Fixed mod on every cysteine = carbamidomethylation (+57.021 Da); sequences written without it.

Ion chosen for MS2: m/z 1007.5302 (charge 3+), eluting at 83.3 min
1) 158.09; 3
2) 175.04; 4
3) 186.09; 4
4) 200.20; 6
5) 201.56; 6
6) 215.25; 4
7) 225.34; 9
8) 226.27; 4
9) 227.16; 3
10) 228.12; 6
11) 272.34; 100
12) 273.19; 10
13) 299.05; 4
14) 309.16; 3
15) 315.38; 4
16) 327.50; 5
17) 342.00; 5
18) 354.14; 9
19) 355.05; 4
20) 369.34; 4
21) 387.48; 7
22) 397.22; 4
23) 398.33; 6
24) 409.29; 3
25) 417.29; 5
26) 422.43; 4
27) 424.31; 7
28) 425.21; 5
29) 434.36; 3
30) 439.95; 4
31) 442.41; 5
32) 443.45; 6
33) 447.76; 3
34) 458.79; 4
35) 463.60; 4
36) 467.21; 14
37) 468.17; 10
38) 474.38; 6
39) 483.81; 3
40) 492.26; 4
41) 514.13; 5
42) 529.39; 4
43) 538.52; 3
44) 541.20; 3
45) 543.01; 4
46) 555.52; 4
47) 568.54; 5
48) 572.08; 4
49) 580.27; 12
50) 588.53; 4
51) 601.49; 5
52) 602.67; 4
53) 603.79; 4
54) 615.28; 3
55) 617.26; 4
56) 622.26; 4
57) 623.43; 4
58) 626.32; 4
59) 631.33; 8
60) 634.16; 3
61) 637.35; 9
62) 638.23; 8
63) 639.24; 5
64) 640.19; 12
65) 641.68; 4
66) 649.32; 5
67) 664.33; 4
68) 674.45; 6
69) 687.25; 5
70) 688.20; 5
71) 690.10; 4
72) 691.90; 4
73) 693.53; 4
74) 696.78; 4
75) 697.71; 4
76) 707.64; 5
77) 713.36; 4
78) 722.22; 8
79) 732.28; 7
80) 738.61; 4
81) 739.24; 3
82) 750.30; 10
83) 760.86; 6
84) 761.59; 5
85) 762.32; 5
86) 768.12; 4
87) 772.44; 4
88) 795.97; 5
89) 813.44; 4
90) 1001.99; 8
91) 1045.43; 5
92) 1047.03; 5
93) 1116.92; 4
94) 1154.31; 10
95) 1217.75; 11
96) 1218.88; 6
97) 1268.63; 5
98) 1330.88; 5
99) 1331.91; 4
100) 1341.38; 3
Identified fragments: y2 (272.34), y4 (474.38), y6 (674.45), y7 (761.59), y12 (1217.75), y13 (1330.88), b3 (354.14), b4 (467.21), b5 (580.27), b6 (637.35), b7 (750.30), b12^2 (640.19), b2 or b4-18^2 (225.34), y12 M+1 (1218.88), y13 M+1 (1331.91)
Putative IDs:
1) SHEILGISDPQTLAQVLTAGVQSSLSDPR isolated at M+1 [85%]
Monoisotopic mass: 3018.5622 Da | Explained intensity: 35% | Backbone bonds with an ion: 12 of 28 | Source protein: Retinol-binding protein 3 (Rbp3, P49194) | Residues: 58-86 | Species: Mus musculus | Observed mass: 3019.569 Da (M+1 peak) | Residues whose order the peaks leave open: S1-E3, S8-T12, L13-V16, T18-Q22, S24-L25, S26-D27, P28-R29

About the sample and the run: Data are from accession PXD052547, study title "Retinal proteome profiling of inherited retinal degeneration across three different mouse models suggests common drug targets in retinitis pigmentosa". Sample organism: Mus musculus. Conditions of this sample: material: retina; genotype: RhoP23H/WT heterozygous; health: retinitis pigmentosa model (autosomal dominant). The digestion used trypsin. Fragmentation was carried out by HCD, with Orbitrap Fusion Lumos as the instrument. The fragment scans are low resolution (about ±0.5 m/z).